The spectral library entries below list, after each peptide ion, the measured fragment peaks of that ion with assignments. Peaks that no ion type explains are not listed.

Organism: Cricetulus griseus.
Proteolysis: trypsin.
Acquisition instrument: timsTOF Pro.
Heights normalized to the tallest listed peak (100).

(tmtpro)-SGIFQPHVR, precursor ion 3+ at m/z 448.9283
[110.072,82] imm(H)
[120.081,100] imm(F)
[158.093,7] y1-NH3
[175.120,11] y1
[235.120,4] internal PH
[364.251,3] a1
[392.247,7] b1
[394.222,6] y3-NH3
[411.246,4] y3
[421.270,2] a2
[491.270,5] y4-NH3
[508.296,13] y4
[534.357,13] a3
[636.351,2] y5
Match probability: 98%